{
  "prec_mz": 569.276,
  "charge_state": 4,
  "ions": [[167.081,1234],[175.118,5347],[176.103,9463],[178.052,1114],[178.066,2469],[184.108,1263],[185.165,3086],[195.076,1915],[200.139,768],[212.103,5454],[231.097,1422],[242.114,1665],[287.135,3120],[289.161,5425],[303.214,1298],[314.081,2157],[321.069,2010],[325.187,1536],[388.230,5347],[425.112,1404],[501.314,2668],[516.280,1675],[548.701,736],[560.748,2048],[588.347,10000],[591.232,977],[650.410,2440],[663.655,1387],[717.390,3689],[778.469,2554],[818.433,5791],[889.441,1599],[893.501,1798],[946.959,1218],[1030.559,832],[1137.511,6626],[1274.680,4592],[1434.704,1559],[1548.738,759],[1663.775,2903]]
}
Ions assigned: 175.118 -> y1, 303.214 -> y2, 650.410 -> y5, 778.469 -> y6, 893.501 -> y7, 1030.559 -> y8, 1274.680 -> y10, 1434.704 -> y11, 1548.738 -> y12, 1663.775 -> y13, 287.135 -> b2, 200.139 -> y3-NH3²⁺, 325.187 -> int PNL
Putative peptide: [Carbamidomethyl]-TQPNLDNC[Carbamidomethyl]PFHDQPHLKR
Certainty: 70%
Precursor neutral mass: 2273.075 Da

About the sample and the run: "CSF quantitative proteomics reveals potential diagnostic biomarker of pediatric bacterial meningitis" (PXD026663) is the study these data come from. Organism: Homo sapiens. Sample conditions: material: cerebrospinal fluid. Proteins were subjected to digestion with trypsin. Which instrument? Q Exactive. Peaks come from MaxQuant's processed lists, in which most multiply charged fragments are given as 1+.